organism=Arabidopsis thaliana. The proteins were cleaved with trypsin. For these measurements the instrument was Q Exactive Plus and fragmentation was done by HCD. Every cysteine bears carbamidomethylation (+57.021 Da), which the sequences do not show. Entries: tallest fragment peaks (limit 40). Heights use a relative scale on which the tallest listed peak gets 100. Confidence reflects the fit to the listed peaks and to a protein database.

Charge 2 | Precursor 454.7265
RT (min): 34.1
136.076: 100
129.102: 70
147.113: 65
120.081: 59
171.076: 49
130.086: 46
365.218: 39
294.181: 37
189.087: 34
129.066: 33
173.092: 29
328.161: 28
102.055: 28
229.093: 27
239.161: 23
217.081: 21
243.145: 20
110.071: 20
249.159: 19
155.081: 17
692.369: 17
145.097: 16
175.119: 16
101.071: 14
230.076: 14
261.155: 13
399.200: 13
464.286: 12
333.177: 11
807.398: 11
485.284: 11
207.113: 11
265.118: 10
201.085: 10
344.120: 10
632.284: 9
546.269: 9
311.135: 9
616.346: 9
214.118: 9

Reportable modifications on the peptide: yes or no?
No, none.

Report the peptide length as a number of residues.
The peptide is 8 residues long.

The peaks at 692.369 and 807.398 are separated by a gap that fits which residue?
Gap of 115.029 observed, consistent with residue mass 115.027 for aspartate (D).

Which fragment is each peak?
ion	m/z
imm F	120.081
y1-H2O	129.102
y1-NH3	130.086
y1	147.113
a2	189.087
b2	217.081
y2	294.181
internal-NNV	328.161
internal-DNN	344.120
y3	365.218
internal-NNVA	399.200
y4	464.286
y6	692.369
y7	807.398

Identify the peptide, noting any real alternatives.
TDNNVAFK - almost certain

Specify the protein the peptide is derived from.
Vesicle-associated protein 1-1 (PVA11, Q8VZ95), residues 50 to 57 (not unique: other genes encoding it, 5).

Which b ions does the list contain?
b2.

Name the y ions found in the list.
y1, y2, y3, y4, y6 and y7.